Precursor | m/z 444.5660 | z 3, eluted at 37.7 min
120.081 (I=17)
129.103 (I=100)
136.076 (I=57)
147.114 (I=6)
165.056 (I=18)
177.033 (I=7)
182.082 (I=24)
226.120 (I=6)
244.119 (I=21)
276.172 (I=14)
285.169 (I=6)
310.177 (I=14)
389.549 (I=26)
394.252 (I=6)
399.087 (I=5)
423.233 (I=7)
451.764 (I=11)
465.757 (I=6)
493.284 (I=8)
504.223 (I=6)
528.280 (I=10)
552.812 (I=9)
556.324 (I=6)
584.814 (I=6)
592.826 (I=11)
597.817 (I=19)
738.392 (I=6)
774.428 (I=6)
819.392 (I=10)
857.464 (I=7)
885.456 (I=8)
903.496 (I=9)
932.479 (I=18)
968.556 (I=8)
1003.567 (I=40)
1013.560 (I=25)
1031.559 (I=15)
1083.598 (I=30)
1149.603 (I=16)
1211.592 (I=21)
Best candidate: M[Oxidation]TDRVGKAFKY (firm)
Formula: C59H94N16O17S; Monoisotopic mass: 1330.6704 Da; Precursor mass error: +4.4 ppm; Explained intensity: 26%; Protein: AF4/FMR2 family member 1 (AFF1, P51825); Protein positions: 981-991; Organism: Homo sapiens
Peak assignments:
120.081,imm F
136.076,imm Y
182.082,y1
310.177,y2
423.233,prec-CH4SO^3
528.280,y4
592.826,y10^2
1083.598,y9

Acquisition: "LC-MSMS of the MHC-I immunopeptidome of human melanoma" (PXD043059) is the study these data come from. The sample was taken from Homo sapiens. Sample details: extract: MHC class I immunoprecipitated peptides. The analysis was done without digesting the sample with a protease. Acquisition instrument: orbitrap.